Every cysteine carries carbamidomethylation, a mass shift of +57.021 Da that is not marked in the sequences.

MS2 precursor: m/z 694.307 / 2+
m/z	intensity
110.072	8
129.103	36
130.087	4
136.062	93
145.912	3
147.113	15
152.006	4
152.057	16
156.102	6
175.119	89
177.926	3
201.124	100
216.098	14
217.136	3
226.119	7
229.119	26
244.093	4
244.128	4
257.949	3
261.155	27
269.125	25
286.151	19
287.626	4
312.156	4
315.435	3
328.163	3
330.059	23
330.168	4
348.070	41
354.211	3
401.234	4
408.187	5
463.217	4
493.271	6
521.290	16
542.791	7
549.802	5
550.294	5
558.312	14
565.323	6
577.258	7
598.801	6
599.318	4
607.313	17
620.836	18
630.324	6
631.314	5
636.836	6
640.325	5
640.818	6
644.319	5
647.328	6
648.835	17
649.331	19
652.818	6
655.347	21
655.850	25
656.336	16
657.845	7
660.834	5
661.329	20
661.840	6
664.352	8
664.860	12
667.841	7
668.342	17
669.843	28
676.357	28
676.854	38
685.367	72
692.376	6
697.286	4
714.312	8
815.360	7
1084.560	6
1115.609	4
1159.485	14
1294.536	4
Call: DITNETHNSDNK (99%)
Modifications: none
Theoretical neutral mass: 1386.6012 Da
Source protein: Grp1p (NCU07735, Q7S8Q6)
Position in protein: 192-203
Organism: Neurospora crassa
Order not shown by the fragments: D1-I2, N4-E5, S9-D10
Assigned peaks:
147.113 y1
261.155 y2
463.217 y4
577.258 y5
714.312 y6
815.360 y7
408.187 y7++
1159.485 y10
229.119 b2
330.168 b3
129.103 y1-H2O
130.087 y1-NH3
244.128 y2-NH3
697.286 y6-NH3
312.156 b3-H2O
201.124 a2
110.072 Imm-H

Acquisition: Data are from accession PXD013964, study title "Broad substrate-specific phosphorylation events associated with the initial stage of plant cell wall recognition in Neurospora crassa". Origin (species): Neurospora crassa. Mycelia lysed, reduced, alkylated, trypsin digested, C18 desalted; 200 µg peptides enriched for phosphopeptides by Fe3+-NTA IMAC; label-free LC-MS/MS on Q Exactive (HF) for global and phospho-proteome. Sample conditions: strain: FGSC 2489; genotype: wild type; medium: Vogel's salts, pre-grown on 2% sucrose; treatment: cellobiose; dose: 0.5%; time: 2 minute. For digestion, trypsin was used.